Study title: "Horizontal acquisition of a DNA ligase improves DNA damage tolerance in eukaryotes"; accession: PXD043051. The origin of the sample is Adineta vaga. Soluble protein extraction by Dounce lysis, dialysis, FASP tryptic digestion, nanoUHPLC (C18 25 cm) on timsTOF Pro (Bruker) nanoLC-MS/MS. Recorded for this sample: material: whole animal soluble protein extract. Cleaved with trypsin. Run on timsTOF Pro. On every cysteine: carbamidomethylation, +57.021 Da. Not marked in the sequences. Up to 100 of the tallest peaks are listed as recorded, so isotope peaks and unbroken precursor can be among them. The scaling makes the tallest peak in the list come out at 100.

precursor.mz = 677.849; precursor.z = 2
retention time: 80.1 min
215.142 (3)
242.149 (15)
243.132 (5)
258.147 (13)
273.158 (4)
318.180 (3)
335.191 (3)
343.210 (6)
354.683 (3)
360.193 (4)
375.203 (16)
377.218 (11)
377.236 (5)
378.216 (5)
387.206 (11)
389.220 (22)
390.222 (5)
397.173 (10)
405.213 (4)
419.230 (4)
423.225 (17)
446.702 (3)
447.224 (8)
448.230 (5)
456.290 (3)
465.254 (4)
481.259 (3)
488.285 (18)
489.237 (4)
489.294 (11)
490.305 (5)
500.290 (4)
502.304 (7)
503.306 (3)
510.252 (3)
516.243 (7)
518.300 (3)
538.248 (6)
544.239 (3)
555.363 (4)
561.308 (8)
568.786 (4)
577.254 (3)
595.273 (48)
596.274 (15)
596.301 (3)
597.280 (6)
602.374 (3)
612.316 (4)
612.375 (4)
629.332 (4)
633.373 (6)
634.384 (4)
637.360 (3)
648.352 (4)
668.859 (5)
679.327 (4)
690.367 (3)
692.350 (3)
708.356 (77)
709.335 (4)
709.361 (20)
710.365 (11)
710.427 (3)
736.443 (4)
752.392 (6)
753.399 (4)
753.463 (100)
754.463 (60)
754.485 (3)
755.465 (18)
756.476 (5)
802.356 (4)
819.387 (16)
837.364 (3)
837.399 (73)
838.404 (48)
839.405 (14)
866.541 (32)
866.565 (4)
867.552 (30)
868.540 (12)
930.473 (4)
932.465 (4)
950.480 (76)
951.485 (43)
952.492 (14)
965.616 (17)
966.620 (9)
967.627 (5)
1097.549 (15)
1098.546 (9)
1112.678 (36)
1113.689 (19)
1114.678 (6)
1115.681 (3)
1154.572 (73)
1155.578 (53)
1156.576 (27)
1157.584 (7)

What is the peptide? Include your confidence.
1. SIGFLELGDFEK (confident, 99%)

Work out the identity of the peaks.
243.132: int(LE); 258.147: b3; 318.180: int(IGF); 354.683: y6^2+; 377.218: a4; 387.206: b4-H2O; 405.213: b4; 423.225: y3; 447.224: int(GFLE); 490.305: a5; 500.290: b5-H2O; 518.300: b5; 538.248: y4; 568.786: y10-H2O^2+; 577.254: y5-H2O; 595.273: y5; 596.274: y5 M+1; 597.280: y5 M+2; 629.332: b6-H2O; 708.356: y6; 709.361: y6 M+1; 710.365: y6 M+2; 819.387: y7-H2O; 837.399: y7; 838.404: y7 M+1; 839.405: y7 M+2; 932.465: b9; 950.480: y8; 951.485: y8 M+1; 952.492: y8 M+2; 1097.549: y9; 1098.546: y9 M+1; 1154.572: y10; 1155.578: y10 M+1; 1156.576: y10 M+2; 1157.584: y10 M+3

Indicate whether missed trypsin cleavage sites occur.
None.

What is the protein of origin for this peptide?
Protein-glucosylgalactosylhydroxylysine glucosidase (XAT740_LOCUS12342, A0A814FRP1, Adineta ricciae), residues 571 to 582; the same sequence is also encoded elsewhere (other genes: 2).